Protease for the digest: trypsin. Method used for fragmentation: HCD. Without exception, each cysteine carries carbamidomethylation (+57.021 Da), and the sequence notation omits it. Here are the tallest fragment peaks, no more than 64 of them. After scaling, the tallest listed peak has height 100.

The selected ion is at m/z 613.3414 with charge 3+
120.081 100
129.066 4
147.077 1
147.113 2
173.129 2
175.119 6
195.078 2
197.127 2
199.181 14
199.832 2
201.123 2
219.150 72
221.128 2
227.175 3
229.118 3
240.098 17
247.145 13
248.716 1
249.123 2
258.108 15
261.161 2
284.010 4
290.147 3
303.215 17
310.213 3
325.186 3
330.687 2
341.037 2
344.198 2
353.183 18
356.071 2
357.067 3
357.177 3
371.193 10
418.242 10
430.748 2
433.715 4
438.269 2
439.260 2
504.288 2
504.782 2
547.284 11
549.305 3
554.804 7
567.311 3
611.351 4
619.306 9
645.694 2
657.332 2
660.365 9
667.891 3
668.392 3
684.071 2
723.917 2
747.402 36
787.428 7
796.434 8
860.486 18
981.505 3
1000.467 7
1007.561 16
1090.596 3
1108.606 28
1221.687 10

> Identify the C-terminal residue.
Lysine, K.

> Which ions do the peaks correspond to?
y1 +K = 147.11; y2 +R = 303.22; y3 +D = 418.24; y4 +E = 547.28; y5 +L = 660.37; y5^2 = 330.69; y6 +S = 747.40; y7 +L = 860.49; y7^2 = 430.75; y8 +F = 1007.56; y8^2 = 504.29; y9 +T = 1108.61; y9^2 = 554.80; y10 +I = 1221.69; y10^2 = 611.35; y11^2 +L = 667.89; y13^2 +EQ = 796.43; b2 +FV = 247.15; y9-18 = 1090.60; y13-18^2 = 787.43; a2 = 219.15; internal LS-28 = 173.13; internal LI-28 = 199.18; internal LS = 201.12; internal TF-28 = 221.13; internal LI = 227.18; internal VE = 229.12; internal EQ-18 = 240.10; internal TF = 249.12; internal EQ = 258.11; internal FL = 261.16; internal EQL-18 = 353.18; internal VEQ = 357.18; internal EQL = 371.19; immonium F = 120.08; y11^2 M+1 = 668.39

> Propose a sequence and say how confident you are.
FVEQLITFLSLEDRK, 0.99